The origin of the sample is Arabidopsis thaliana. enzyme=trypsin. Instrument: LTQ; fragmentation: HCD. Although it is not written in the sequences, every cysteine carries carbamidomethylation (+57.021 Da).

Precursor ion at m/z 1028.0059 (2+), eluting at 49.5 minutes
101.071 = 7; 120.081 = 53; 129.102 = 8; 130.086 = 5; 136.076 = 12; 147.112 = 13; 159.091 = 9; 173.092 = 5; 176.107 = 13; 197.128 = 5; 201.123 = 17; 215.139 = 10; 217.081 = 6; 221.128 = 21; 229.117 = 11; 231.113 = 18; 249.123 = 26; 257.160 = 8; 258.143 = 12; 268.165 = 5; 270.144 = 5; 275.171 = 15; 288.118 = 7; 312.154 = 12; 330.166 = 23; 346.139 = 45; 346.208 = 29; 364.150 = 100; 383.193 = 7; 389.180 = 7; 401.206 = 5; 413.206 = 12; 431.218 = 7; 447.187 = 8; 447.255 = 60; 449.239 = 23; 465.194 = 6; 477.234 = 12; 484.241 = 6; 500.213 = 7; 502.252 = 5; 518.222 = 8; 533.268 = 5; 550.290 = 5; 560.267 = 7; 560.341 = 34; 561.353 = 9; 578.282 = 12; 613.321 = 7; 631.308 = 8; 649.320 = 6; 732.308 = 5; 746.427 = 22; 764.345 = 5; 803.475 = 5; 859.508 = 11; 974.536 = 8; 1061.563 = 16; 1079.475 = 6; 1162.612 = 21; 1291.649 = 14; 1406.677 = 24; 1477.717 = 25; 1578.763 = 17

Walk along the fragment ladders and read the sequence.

In neutral form, the 2+ precursor at m/z 1028.0059 has a mass of 2053.997 Da.

In the y series, reading runs from the C-terminus and begins at water plus a proton (19.018):
y1 147.112: +128.094 = K
y2 275.171: +128.059 = Q
y3 346.208: +71.037 = A
y4 447.255: +101.047 = T
y5 560.341: +113.086 = L/I
y7 859.508: +299.167 = a mass that would fit L/I + W
y8 974.536: +115.028 = D
y9 1061.563: +87.027 = S
y10 1162.612: +101.049 = T
y11 1291.649: +129.037 = E
y12 1406.677: +115.028 = D
y13 1477.717: +71.040 = A
y14 1578.763: +101.046 = T
Remaining mass between the last y ion and MH+: 476.24 = an unresolved gap

Stepping through the b ions from the N-terminus, beginning from a proton (1.007):
b2 249.123: +248.116 = a mass that would fit F + T
b3 364.150: +115.027 = D
b4 477.234: +113.084 = L/I
b5 578.282: +101.048 = T
b6 649.320: +71.038 = A
b7 764.345: +115.025 = D

Together the steps give {248.116}DLTADETSD{299.167}LTAQK, with each open stretch written as its mass. Any L could be I.

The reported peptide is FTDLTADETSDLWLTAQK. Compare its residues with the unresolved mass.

248.116 Da is FT, whose residues add up to 248.116.
299.167 Da is LW, whose residues add up to 299.163.
The peptide's calculated mass is 2053.984 Da.

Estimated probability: 0.90
Fragment assignments: y1 = 147.11, y2 = 275.17, y3 = 346.21, y4 = 447.26, y5 = 560.34, y7 = 859.51, y8 = 974.54, y9 = 1061.56, y10 = 1162.61, y11 = 1291.65, y12 = 1406.68, y13 = 1477.72, y14 = 1578.76, b2 = 249.12, b3 = 364.15, b4 = 477.23, b5 = 578.28, b6 = 649.32, b7 = 764.35, y1-H2O = 129.10, y1-NH3 = 130.09, y2-H2O = 257.16, y2-NH3 = 258.14, b2-H2O = 231.11, b3-H2O = 346.14, b5-H2O = 560.27, b6-H2O = 631.31, a2 = 221.13, a4 = 449.24, a5 = 550.29, TA internal = 173.09, LT-H2O internal = 197.13, DL-CO internal = 201.12, LT internal = 215.14, TD internal = 217.08, DL internal = 229.12, TAD internal = 288.12, TDL-H2O internal = 312.15, TDL internal = 330.17, DLTA internal = 401.21, Imm-Q = 101.07, Imm-F = 120.08, Imm-W = 159.09